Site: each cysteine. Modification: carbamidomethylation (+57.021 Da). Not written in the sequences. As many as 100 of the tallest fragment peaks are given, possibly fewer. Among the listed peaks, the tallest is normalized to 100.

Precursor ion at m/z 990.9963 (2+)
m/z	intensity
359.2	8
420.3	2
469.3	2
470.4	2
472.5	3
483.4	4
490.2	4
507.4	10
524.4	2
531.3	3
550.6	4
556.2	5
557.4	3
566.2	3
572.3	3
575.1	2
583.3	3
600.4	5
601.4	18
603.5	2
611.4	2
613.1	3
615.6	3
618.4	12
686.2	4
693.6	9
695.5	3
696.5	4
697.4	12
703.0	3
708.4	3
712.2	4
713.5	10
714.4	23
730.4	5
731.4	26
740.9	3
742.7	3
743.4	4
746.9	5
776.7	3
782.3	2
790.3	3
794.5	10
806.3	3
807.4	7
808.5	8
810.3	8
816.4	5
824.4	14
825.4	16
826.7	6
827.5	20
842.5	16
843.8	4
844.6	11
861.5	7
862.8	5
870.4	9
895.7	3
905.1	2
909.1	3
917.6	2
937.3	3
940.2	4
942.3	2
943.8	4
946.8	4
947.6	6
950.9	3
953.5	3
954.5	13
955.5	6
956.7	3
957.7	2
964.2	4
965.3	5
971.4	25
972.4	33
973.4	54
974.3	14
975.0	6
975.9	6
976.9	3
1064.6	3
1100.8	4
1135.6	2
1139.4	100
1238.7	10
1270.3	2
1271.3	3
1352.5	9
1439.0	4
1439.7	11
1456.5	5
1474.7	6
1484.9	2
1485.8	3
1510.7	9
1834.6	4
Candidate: LQTQASNVFPTTWSCIK, 99%
Theoretical neutral mass: 1979.9775 Da | Cleavages seen: 11 of 16 | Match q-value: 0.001 | Organism: Saccharomyces cerevisiae | Neutral mass: 1979.978 Da | Residues whose order the peaks leave open: L1-Q2, T3-Q4, F9-P10, C15-K17
Explained peaks:
1139.4: y9
972.4: b9-NH3
971.4: b9-H2O
601.4: a6
825.4: b8-NH3
842.5: b8
824.4: b8-H2O
1439.7: y12
1238.7: y10
507.4: y4
794.5: y6
870.4: y15(2+)
1352.5: y11
1510.7: y13
693.6: y5
1474.7: b13
743.4: b7
490.2: y4-NH3
895.7: y7
611.4: b6-H2O
420.3: y3
524.4: b5-H2O

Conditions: This sample is of Saccharomyces cerevisiae origin. The study looks for older proteins that are asymmetrically kept by budding yeast mother cells during division. Cells were synchronized in G1 with alpha-factor mating pheromone, then grown through one cycle while newly made proteins were labelled with a stable isotope amino acid. Mother and daughter cells were then separated and analysed in three datasets, each split into fractions. Experimental condition: material: mother cells; treatment: alpha-factor synchronization; time: one cell cycle after G1 release; fraction: fraction 23. Protease: trypsin. Which instrument? LTQ Orbitrap. MS2 resolution: low (0.5 m/z tolerance).